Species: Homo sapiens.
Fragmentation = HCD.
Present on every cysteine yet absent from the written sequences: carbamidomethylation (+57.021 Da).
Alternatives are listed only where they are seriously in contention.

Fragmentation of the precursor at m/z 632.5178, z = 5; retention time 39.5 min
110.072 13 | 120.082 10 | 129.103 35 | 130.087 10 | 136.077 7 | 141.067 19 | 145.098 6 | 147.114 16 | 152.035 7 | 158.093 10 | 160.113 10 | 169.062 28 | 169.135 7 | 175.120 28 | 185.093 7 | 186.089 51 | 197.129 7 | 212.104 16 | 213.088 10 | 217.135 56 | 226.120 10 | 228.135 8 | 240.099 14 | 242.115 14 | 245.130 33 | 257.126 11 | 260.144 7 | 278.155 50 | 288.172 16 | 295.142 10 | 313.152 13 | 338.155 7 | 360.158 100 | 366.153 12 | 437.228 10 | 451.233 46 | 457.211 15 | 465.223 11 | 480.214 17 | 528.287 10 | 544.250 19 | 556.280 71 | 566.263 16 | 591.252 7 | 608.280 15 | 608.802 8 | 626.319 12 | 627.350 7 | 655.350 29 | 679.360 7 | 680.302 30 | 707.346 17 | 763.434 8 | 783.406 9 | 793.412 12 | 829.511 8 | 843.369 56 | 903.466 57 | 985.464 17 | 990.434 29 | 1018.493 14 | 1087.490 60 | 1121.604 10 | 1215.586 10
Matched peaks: 175.120 y1, 451.233 y3, 226.120 y3++, 566.263 y4, 680.302 y5, 843.369 y6, 990.434 y7, 1087.490 y8, 544.250 y8++, 1215.586 y9, 903.466 b24+++, 158.093 y1-NH3, 110.072 imm. H, 120.082 imm. F, 136.077 imm. Y
Suggested sequence: IYLSLVGSAGCSEKHLLDKPFYNDFER
Assignment confidence: 90%
Other possibilities: none in contention
PTMs: only the fixed ones
Chemical formula: C143H216N36O43S
Theoretical neutral mass: 3157.5543 Da
Precursor error: -0.5 ppm
Intensity explained: 31%
Cleavages seen: 8 of 26
Source protein: Polyunsaturated fatty acid 5-lipoxygenase (ALOX5, P09917)
Stretches of unproven order: I1-D18, F25-E26